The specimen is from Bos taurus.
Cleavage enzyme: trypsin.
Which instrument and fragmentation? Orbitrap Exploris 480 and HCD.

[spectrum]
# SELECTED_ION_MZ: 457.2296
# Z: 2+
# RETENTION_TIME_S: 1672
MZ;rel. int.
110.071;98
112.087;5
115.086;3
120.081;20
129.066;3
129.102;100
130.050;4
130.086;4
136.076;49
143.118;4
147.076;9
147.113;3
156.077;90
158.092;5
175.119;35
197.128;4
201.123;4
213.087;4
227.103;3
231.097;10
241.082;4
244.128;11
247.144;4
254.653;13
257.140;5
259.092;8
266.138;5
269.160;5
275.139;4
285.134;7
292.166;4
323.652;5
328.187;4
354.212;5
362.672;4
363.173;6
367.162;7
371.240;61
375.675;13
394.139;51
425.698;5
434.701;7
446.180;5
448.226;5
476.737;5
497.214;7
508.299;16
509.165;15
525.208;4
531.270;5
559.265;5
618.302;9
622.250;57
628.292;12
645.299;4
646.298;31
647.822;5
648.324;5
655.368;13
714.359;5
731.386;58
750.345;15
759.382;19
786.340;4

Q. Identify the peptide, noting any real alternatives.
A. EEFHPVR - 90%

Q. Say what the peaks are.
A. Imm-H (110.071) | Imm-R-NH3 (112.087) | Imm-F (120.081) | y1-NH3 (158.092) | y1 (175.119) | a2 (231.097) | b2-H2O (241.082) | y4^2 (254.653) | b2 (259.092) | y5^2 (328.187) | y3-NH3 (354.212) | y3 (371.240) | precursor-H2O^2 (448.226) | y4 (508.299) | b4-H2O (525.208) | y5 (655.368)

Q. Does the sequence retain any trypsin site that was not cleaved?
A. It has none.

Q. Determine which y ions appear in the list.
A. y1, y3, y4 and y5.

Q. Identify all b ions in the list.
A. b2.